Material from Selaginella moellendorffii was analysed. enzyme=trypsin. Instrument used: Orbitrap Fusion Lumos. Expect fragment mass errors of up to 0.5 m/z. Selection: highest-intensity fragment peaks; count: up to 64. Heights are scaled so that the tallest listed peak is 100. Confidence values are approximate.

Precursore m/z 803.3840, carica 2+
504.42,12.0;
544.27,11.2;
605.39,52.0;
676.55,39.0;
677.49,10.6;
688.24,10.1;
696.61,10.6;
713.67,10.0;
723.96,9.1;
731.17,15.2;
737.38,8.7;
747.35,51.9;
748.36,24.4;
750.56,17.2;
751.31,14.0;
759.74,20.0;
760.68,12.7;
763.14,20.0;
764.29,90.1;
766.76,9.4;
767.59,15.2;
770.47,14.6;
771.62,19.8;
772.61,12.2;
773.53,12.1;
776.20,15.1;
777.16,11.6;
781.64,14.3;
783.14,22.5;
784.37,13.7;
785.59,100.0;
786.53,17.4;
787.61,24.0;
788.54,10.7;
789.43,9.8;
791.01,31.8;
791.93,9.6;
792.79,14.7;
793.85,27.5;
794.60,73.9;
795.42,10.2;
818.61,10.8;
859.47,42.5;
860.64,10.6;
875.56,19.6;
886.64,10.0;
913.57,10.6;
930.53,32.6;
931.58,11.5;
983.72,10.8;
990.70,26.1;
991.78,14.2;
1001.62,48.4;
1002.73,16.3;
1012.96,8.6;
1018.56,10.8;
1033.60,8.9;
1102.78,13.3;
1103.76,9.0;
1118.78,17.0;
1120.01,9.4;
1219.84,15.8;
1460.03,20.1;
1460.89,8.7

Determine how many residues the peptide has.
Peptide length = 16 residues.

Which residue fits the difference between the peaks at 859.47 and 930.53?
With a residue mass of 71.04, alanine (A) matches the gap of 71.06.

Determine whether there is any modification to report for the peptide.
Yes, it bears acetylation on the N-terminus.

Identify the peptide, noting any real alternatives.
[Acetyl]-ATTATQDGAAATEEVK
Conf.: confident, 99%

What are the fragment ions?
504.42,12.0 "y_4";
544.27,11.2 "?";
605.39,52.0 "y_5";
676.55,39.0 "y_6";
677.49,10.6 "y_6 isotope";
688.24,10.1 "?";
696.61,10.6 "y_14^2+";
713.67,10.0 "?";
723.96,9.1 "?";
731.17,15.2 "?";
737.38,8.7 "?";
747.35,51.9 "y_7 or y_15^2+";
748.36,24.4 "?";
750.56,17.2 "?";
751.31,14.0 "?";
759.74,20.0 "?";
760.68,12.7 "?";
763.14,20.0 "?";
764.29,90.1 "?";
766.76,9.4 "?";
767.59,15.2 "?";
770.47,14.6 "b_8-H2O";
771.62,19.8 "?";
772.61,12.2 "?";
773.53,12.1 "?";
776.20,15.1 "?";
777.16,11.6 "?";
781.64,14.3 "?";
783.14,22.5 "?";
784.37,13.7 "?";
785.59,100.0 "?";
786.53,17.4 "?";
787.61,24.0 "?";
788.54,10.7 "?";
789.43,9.8 "?";
791.01,31.8 "?";
791.93,9.6 "?";
792.79,14.7 "?";
793.85,27.5 "?";
794.60,73.9 "precursor-H2O^2+";
795.42,10.2 "?";
818.61,10.8 "y_8";
859.47,42.5 "b_9";
860.64,10.6 "b_9 isotope";
875.56,19.6 "y_9";
886.64,10.0 "?";
913.57,10.6 "b_10-NH3";
930.53,32.6 "b_10";
931.58,11.5 "b_10 isotope";
983.72,10.8 "b_11-H2O";
990.70,26.1 "y_10";
991.78,14.2 "y_10 isotope";
1001.62,48.4 "b_11";
1002.73,16.3 "b_11 isotope";
1012.96,8.6 "?";
1018.56,10.8 "?";
1033.60,8.9 "?";
1102.78,13.3 "b_12";
1103.76,9.0 "b_12 isotope";
1118.78,17.0 "y_11";
1120.01,9.4 "?";
1219.84,15.8 "y_12";
1460.03,20.1 "?";
1460.89,8.7 "?"

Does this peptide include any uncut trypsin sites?
No, none.

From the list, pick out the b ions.
b9, b10, b11 and b12.

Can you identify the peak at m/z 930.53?
The signal at m/z 930.53 is annotated b_10: the first 10 residues (ATTATQDGAA), charge 1+.

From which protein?
26S proteasome complex subunit SEM1 (SELMODRAFT_415832, D8RXD7), residues 2 to 17 (not unique: other genes encoding it, 1).